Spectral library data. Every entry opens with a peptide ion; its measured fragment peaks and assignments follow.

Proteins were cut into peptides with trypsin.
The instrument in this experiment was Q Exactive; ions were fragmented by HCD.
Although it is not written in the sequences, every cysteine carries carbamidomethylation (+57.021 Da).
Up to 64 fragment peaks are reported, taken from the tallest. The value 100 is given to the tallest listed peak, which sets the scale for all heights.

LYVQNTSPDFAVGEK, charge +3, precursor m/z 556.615
117.102  4
120.081  19 <F immonium>
129.103  17 <y_1-H2O>
130.087  6 <y_1-NH3>
136.076  43 <Y immonium>
147.113  13 <y_1>
169.134  8
171.077  6
185.093  10 <internal SP>
187.108  5
198.088  7
201.123  5
211.108  5
213.088  22 <internal PD>
226.084  6
227.104  5
228.135  16 <internal VQ>
233.132  15
235.145  8
243.110  8 <internal QN>
244.166  4
249.161  63 <a_2>
277.156  47 <b_2>
282.109  6
285.122  6
326.146  8
333.178  34 <y_3>
337.188  9
341.183  6
342.177  10 <internal VQN>
351.185  21
358.211  21 <b_3-H2O>
360.157  13 <internal PDF>
376.223  10 <b_3>
391.200  5 <internal YVQ>
393.249  4
403.199  6
408.194  8
425.216  6
430.230  4
431.194  17 <internal PDFA>
431.720  30 <y_8++>
432.240  20
433.250  4
502.269  6
503.285  22 <y_5>
512.248  10
524.779  4
530.264  9 <internal PDFAV>
576.308  4
606.295  5
618.324  9 <b_5>
650.351  38 <y_6>
675.320  6
701.363  9 <b_6-H2O>
702.355  6
719.372  5 <b_6>
765.381  33 <y_7>
844.428  7 <y_8-H2O>
852.432  8
862.434  100 <y_8>
901.452  6
949.468  15 <y_9>
1147.546  5 <b_10-H2O>
Match confidence: 99%

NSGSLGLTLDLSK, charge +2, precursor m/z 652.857
98.024  4
115.050  9
129.066  11
129.102  10 <y_1-H2O>
130.086  7 <y_1-NH3>
145.061  6 <internal SG>
147.113  12 <y_1>
157.061  26
173.128  6 <internal SL-CO>
174.087  52 <a_2>
184.072  10 <b_2-H2O>
185.056  7 <b_2-NH3>
201.124  6 <internal SL>
202.082  81 <b_2>
214.082  8 <internal SGS-H2O>
215.139  4 <internal LT>
224.066  4
229.118  4 <internal LD>
232.092  9 <internal SGS>
234.145  26 <y_2>
240.134  5
241.093  6 <b_3-H2O>
242.076  9 <b_3-NH3>
254.150  4 <internal GLT-H2O>
259.104  16 <b_3>
272.160  5 <internal GLT>
283.104  5
299.171  5
301.114  18
309.156  4
310.114  4
311.098  10
315.166  4 <internal GSLG>
327.166  7
328.125  34 <b_4-H2O>
329.104  8
330.165  14 <internal TLD>
346.136  21 <b_4>
347.229  27 <y_3>
367.234  4
396.186  5
413.213  4
414.198  4
424.184  4
441.210  5 <b_5-H2O>
443.250  5 <internal LTLD>
462.256  25 <y_4>
481.205  4
482.261  7
500.272  8
575.340  19 <y_5>
595.346  6
613.358  7
676.387  47 <y_6>
682.374  5
789.470  18 <y_7>
828.488  6 <y_8-H2O>
846.492  100 <y_8>
959.578  30 <y_9>
1046.606  14 <y_10>
1047.623  6
1085.620  4 <y_11-H2O>
1103.630  31 <y_11>
1200.632  5
Match confidence: 99%

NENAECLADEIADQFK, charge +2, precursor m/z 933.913
129.103  12 <y_1-H2O>
130.087  8 <y_1-NH3>
133.043  8 <C(cam) immonium>
136.076  14
146.082  10
147.114  11 <y_1>
175.119  12
186.088  16 <internal NA>
199.072  10
216.099  33 <a_2>
226.083  23 <b_2-H2O>
227.067  12 <b_2-NH3>
243.109  8
244.093  90 <b_2>
246.130  10
294.181  24 <y_2>
297.120  11 <internal ENA-H2O>
304.164  8
315.132  21 <internal ENA>
324.084  10
341.110  16 <b_3-NH3>
343.126  14
358.136  49 <b_3>
388.219  8
403.231  15
404.231  15 <y_3-H2O>
405.213  23 <y_3-NH3>
412.148  13 <b_4-NH3>
422.240  27 <y_3>
429.173  49 <b_4>
454.155  9
502.302  8
523.183  9
537.269  41 <y_4>
541.194  15 <b_5-NH3>
558.220  15 <b_5>
568.812  24
608.307  77 <y_5>
718.264  8
721.390  28 <y_6>
850.430  38 <y_7>
889.470  9
890.444  8
895.473  8
965.460  56 <y_8>
967.454  9
1036.497  100 <y_9>
1088.549  12
1131.559  22 <y_10-H2O>
1149.583  43 <y_10>
1232.603  8
1233.617  8
1258.635  9
1292.593  16 <y_11-NH3>
1293.581  10
1294.619  8
1309.617  79 <y_11>
1421.656  10
1438.660  36 <y_12>
1440.653  12
1461.700  9
1509.677  18 <y_13>
1510.701  18
1623.735  14 <y_14>
Match confidence: 99%

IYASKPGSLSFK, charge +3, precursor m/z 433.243
91.055  3
98.984  17
101.071  2
103.039  2
110.072  3
111.117  5
120.081  21 <F immonium>
129.103  100 <y_1-H2O>
130.087  9 <y_1-NH3>
131.082  2 <internal AS-CO>
134.830  2
136.076  67 <Y immonium>
143.118  3
147.113  17 <y_1>
149.024  2
155.082  2 <internal PG>
157.099  2
159.077  3 <internal AS>
159.092  5
159.113  2
170.061  6
173.129  5 <internal SL-CO>
175.120  4
197.129  3
198.124  9 <internal SK-H2O>
199.181  3
201.124  2 <internal SL>
207.114  17 <internal YA-CO>
208.954  5
210.951  5
216.135  24 <internal SK>
226.119  4
235.109  9 <internal YA>
244.130  2
248.162  2
249.161  30 <a_2>
269.163  3
277.156  4 <b_2>
285.089  2
294.181  4 <y_2>
319.199  2
337.188  2
368.207  5 <y_7++>
380.202  2
381.214  6 <y_3>
387.272  3
442.231  3 <internal PGSLS>
451.231  4
475.769  2 <y_9++>
483.289  2
484.979  2
511.294  9 <y_10++>
566.258  4
571.289  2
581.333  3 <y_5>
592.821  7 <y_11++>
638.349  6 <y_6>
681.286  6
717.391  7 <b_7>
735.406  64 <y_7>
863.498  3 <y_8>
950.541  3 <y_9>
951.527  2
1077.635  2
Match confidence: 99%

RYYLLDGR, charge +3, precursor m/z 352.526
84.081  2
86.096  100 <L/I immonium>
88.039  2 <D immonium>
100.050  1
110.071  2
111.117  1
112.087  4 <R-NH3 immonium>
115.086  2
116.070  2
120.080  4
129.102  3
130.086  1
130.159  4
136.076  15 <Y immonium>
139.097  1
140.143  3
142.025  3
142.086  2
147.112  1
157.108  3 <y_1-H2O>
158.093  7 <y_1-NH3>
172.107  1
173.093  1
173.128  2
175.119  7 <y_1>
182.190  17
201.122  1
215.114  4 <y_2-NH3>
228.125  2
232.140  48 <y_2>
262.663  1
275.149  3
292.176  4 <a_2>
303.145  1 <b_2-NH3>
312.130  2
319.162  3
320.172  11 <b_2>
330.140  2 <y_3-NH3>
335.197  2
347.167  37 <y_3>
439.229  1
455.240  19 <a_3>
459.902  2
460.252  15 <y_4>
465.222  1 <b_3-H2O>
466.225  2
483.235  34 <b_3>
551.301  1
563.203  1
568.324  16 <a_4>
573.333  2 <y_5>
596.320  20 <b_4>
Match confidence: 99%